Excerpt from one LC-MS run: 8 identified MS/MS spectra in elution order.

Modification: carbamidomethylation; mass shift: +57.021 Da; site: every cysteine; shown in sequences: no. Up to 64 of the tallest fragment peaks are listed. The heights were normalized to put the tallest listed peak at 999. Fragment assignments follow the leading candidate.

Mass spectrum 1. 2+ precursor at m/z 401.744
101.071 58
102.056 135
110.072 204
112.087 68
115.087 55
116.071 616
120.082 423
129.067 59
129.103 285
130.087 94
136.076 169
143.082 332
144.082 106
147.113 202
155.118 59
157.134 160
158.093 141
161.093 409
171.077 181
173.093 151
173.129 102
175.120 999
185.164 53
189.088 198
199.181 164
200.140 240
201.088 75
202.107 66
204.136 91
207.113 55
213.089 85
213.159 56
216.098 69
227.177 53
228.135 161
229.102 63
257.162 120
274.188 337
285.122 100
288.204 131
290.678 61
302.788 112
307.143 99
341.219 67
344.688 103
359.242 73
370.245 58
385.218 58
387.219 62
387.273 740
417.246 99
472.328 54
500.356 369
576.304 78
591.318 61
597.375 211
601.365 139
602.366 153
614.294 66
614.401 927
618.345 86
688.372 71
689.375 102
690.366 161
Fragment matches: 112.087 = imm(R-NH3); 158.093 = y(1)-NH3; 161.093 = a(2); 171.077 = b(2)-H2O; 175.120 = y(1); 185.164 = int. IV-CO; 189.088 = b(2); 199.181 = int. II-CO; 200.140 = int. NI-CO; 213.159 = int. IV; 216.098 = int. TN; 227.177 = int. II; 228.135 = int. NI; 257.162 = y(2)-NH3; 274.188 = y(2); 285.122 = b(3)-H2O; 341.219 = int. NII; 370.245 = y(3)-NH3; 387.273 = y(3); 500.356 = y(4); 597.375 = y(5)-NH3; 614.401 = y(5)
Peptide candidates:
* STNIIVR, probability 99%
Order not shown by the fragments: S1-T2

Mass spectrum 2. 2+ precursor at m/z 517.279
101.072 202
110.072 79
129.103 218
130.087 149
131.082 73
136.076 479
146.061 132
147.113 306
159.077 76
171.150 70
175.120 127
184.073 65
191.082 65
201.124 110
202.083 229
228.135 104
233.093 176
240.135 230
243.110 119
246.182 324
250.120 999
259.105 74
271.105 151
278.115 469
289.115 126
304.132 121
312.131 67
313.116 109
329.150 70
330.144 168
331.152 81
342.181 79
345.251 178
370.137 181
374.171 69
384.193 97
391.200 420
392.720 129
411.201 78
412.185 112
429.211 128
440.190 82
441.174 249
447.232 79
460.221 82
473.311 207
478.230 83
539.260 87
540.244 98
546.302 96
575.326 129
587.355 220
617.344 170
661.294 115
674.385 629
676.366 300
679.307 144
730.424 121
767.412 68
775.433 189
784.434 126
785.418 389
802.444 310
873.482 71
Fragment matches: 101.072 = imm(Q); 129.103 = a(2); 175.120 = y(1); 240.135 = b(3)-CH4SO; 304.132 = b(3); 447.232 = y(4); 546.302 = y(5); 617.344 = y(6); 730.424 = y(7)
Peptide candidates:
* GVM[+15.9949]LAVSQGR, probability 90%
Order not shown by the fragments: G1-M3, S7-G9
Apparently also in the isolation window: NYISNSAQSNGAVVK, charge 3, m/z 517.93; its peaks: 147.113 = y(1); 246.182 = y(2); 278.115 = b(2); 345.251 = y(3); 391.200 = b(3); 473.311 = y(5); 478.230 = b(4); 587.355 = y(6); 674.385 = y(7); 679.307 = b(6); 802.444 = y(8); 873.482 = y(9)

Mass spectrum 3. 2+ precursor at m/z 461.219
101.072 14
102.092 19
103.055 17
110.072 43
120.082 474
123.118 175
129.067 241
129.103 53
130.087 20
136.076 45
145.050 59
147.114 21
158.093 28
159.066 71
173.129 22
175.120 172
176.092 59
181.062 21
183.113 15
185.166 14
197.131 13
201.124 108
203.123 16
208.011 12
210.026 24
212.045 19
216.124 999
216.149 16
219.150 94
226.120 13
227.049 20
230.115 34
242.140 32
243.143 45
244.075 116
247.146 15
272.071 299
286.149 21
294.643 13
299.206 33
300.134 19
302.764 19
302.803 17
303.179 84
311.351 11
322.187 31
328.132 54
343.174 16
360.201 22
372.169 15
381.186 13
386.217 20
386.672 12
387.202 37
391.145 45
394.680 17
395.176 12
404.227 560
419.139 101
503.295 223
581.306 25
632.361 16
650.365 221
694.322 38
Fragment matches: 101.072 = imm(Q); 120.082 = imm(F); 158.093 = y(1)-NH3; 173.129 = int. VT-CO; 175.120 = y(1); 183.113 = int. VT-H2O; 201.124 = int. VT; 219.150 = int. FV-CO; 230.115 = int. TQ; 243.143 = y(4)-H2O^2; 244.075 = a(2); 247.146 = int. FV; 272.071 = b(2); 286.149 = y(2)-NH3; 303.179 = y(2); 386.217 = y(3)-H2O; 387.202 = y(3)-NH3; 391.145 = a(3); 404.227 = y(3); 419.139 = b(3); 503.295 = y(4); 650.365 = y(5)
Peptide candidates:
* [-17.0265]-QCFVTQR, probability 99%
Order not shown by the fragments: Q1-C2

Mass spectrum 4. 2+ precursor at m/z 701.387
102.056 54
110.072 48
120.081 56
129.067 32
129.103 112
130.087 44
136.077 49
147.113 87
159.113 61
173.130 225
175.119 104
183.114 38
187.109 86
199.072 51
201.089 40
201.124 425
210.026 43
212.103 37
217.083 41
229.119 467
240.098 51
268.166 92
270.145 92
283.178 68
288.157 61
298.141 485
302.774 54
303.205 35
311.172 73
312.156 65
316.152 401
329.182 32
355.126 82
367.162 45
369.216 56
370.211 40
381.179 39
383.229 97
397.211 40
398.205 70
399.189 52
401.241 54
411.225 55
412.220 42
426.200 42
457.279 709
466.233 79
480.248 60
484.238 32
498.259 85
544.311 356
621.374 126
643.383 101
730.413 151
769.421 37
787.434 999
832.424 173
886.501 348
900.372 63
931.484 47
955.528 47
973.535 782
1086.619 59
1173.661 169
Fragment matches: 102.056 = imm(E); 129.103 = y(1)-H2O; 130.087 = y(1)-NH3; 147.113 = y(1); 159.113 = int. SV-CO; 187.109 = int. SV; 199.072 = int. ES-H2O; 201.124 = a(2); 212.103 = int. PGG; 217.083 = int. ES; 229.119 = b(2); 288.157 = a(3); 298.141 = b(3)-H2O; 303.205 = y(3); 311.172 = int. PGGV; 316.152 = b(3); 411.225 = b(4)-H2O; 457.279 = y(5); 498.259 = b(5)-H2O; 544.311 = y(6); 643.383 = y(7); 730.413 = y(8); 769.421 = y(9)-H2O; 787.434 = y(9); 886.501 = y(10); 955.528 = y(11)-H2O; 973.535 = y(11); 1086.619 = y(12); 1173.661 = y(13)
Peptide candidates:
* VESISVGSVSPGGVK, probability 99%
Order not shown by the fragments: V1-E2, P11-G12, G13-V14

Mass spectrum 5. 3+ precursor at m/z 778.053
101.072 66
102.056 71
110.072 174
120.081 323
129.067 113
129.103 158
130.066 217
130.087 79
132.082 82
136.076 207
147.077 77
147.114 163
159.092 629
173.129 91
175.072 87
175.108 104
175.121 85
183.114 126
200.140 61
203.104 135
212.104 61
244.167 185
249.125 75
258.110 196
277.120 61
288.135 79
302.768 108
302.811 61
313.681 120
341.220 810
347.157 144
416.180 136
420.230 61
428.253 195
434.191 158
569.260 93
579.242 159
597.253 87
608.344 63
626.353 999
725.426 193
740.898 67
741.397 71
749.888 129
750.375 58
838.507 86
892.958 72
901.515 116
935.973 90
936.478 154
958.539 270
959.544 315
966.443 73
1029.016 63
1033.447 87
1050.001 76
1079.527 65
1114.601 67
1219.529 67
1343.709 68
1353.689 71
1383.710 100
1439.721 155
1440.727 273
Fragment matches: 101.072 = int. GA-CO; 102.056 = imm(E); 110.072 = imm(H); 120.081 = imm(F); 129.067 = int. GA; 129.103 = y(1)-H2O; 130.087 = y(1)-NH3; 147.077 = a(2); 147.114 = y(1); 159.092 = imm(W); 175.072 = b(2); 244.167 = y(2); 249.125 = int. TF; 258.110 = b(3)-H2O; 277.120 = int. FE; 288.135 = int. TW; 313.681 = y(6)^2; 341.220 = y(3); 428.253 = y(4); 608.344 = y(11)^2; 626.353 = y(6); 725.426 = y(7); 740.898 = y(14)^2; 741.397 = y(14)^2 M+1; 838.507 = y(8); 935.973 = y(18)^2; 936.478 = y(18)^2 M+1; 1029.016 = y(19)^2
Peptide candidates:
* SSTWSMTAHGATFELVPTSPPK, probability 99%
Order not shown by the fragments: S5-A8, H9-A11, T12-E14, P17-T18

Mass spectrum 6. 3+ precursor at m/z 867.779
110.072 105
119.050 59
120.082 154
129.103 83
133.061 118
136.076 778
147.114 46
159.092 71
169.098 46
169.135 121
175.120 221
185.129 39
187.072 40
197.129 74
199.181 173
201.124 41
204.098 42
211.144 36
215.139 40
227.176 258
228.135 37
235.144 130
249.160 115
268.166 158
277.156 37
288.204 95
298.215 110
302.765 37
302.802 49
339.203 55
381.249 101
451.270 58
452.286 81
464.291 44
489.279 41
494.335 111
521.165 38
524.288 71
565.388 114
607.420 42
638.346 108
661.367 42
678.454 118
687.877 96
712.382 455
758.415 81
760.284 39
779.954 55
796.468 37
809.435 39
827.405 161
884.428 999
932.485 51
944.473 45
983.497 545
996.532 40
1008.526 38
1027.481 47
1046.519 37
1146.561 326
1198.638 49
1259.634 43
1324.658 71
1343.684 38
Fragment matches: 120.082 = imm(F); 136.076 = imm(Y); 169.098 = int. AP; 169.135 = int. PV-CO; 175.120 = y(1); 185.129 = int. LA; 197.129 = int. PV; 199.181 = a(2); 201.124 = int. SL; 215.139 = int. LT; 227.176 = b(2); 249.160 = int. LY-CO; 268.166 = int. APV; 277.156 = int. LY; 288.204 = y(2); 298.215 = b(3); 339.203 = int. APVA; 381.249 = int. LAPV; 451.270 = y(3); 494.335 = b(5); 678.454 = b(7); 712.382 = y(5); 827.405 = y(6); 884.428 = y(7); 983.497 = y(8); 1146.561 = y(9); 1259.634 = y(10); 1324.658 = b(14)-H2O
Peptide candidates:
* LLAPVALTCGSDGSLYVGDFNYIR, probability 98%
Order not shown by the fragments: P4-V5, A6-L7, T8-S14, F20-N21

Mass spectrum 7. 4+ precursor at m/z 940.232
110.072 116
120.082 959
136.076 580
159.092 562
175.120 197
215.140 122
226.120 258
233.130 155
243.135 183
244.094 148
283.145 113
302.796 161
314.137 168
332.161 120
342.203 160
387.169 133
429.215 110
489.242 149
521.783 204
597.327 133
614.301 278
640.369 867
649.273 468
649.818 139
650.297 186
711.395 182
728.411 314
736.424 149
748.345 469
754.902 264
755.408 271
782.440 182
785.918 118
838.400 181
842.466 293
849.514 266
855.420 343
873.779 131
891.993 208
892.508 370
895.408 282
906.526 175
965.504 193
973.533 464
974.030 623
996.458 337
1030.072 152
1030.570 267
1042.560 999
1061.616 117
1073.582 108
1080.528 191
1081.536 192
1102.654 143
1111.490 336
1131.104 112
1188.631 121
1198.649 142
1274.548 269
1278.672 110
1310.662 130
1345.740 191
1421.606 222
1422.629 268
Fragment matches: 136.076 = imm(Y); 159.092 = imm(W); 175.120 = y(1); 215.140 = a(2); 243.135 = b(2); 314.137 = int. PTD; 429.215 = b(3); 597.327 = int. PTDLAV; 728.411 = y(12)^2; 785.918 = y(13)^2; 842.466 = y(14)^2; 855.420 = b(7); 873.779 = y(22)^3; 891.993 = y(15)^2; 973.533 = y(16)^2; 974.030 = y(16)^2 M+1; 1030.072 = y(17)^2; 1030.570 = y(17)^2 M+1; 1073.582 = y(18)^2
Peptide candidates:
* LEWPTDLAVNPM[+15.9949]DNSLYVLDNNIVLQISENRR, probability 90%
Order not shown by the fragments: L1-E2, P4-L7, A8-N10, P11-N14, N21-R31
Apparently also in the isolation window: VPLPSEILGPVDQYLGVPYAAPPIGEK, charge 3, m/z 940.52; its peaks: 640.369 = y(6); 736.424 = b(7); 782.440 = y(8); 849.514 = b(8); 1042.560 = y(10); 1102.654 = b(11); 1198.649 = y(12); 1345.740 = b(13)

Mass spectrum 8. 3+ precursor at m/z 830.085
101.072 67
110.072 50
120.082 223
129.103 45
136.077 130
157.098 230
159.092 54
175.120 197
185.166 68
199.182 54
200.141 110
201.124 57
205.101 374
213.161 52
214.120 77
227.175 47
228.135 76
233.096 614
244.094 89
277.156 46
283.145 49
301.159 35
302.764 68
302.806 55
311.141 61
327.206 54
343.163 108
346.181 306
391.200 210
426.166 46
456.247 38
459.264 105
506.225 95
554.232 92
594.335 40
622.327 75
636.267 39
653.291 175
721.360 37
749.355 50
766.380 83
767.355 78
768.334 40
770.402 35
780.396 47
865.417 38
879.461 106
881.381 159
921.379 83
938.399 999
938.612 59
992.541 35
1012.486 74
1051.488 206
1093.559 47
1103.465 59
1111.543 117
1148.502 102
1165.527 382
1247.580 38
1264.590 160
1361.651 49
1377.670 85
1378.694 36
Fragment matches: 101.072 = imm(Q); 120.082 = imm(F); 136.077 = imm(Y); 175.120 = y(1); 185.166 = int. VL-CO; 199.182 = int. II-CO; 200.141 = int. QV-CO; 205.101 = a(2); 213.161 = int. VL; 214.120 = int. VN; 227.175 = int. II; 228.135 = int. QV; 233.096 = b(2); 244.094 = int. DQ; 277.156 = int. IY; 283.145 = int. YF-CO; 311.141 = int. YF; 327.206 = int. LVN; 343.163 = int. DQV; 346.181 = b(3); 391.200 = y(3); 426.166 = int. YFD; 456.247 = int. DQVL; 459.264 = b(4); 506.225 = y(4); 594.335 = a(5); 622.327 = b(5); 636.267 = y(5)-NH3; 653.291 = y(5); 881.381 = y(7); 921.379 = y(8)-NH3; 938.399 = y(8); 1012.486 = b(8); 1051.488 = y(9); 1093.559 = b(9)-H2O; 1111.543 = b(9); 1148.502 = y(10)-NH3; 1165.527 = y(10); 1247.580 = y(11)-NH3; 1264.590 = y(11); 1377.670 = y(12)
Peptide candidates:
* TMIIYFDQVLVNIGNNFDSER, probability 99%
Order not shown by the fragments: T1-M2, F6-Q8, S19-E20

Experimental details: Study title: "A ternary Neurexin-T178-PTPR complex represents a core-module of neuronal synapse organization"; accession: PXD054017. Organisms in this study: Mus musculus and Rattus norvegicus. Multi-epitope affinity purifications with many antibodies against synaptic proteins, using solubilized mouse brain membranes, were analysed by label-free MS to map trans-synaptic protein networks; IgG and target-knockout APs serve as negative controls. Knockdown of the tetraspanin T178B in cultured neurons tested its role in the Neurexin-T178-PTPR core module. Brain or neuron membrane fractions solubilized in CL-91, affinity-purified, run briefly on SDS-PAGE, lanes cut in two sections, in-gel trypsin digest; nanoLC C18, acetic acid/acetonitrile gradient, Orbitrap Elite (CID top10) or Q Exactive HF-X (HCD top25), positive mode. Enzymatic digestion was performed using trypsin. Peptides were fragmented with HCD.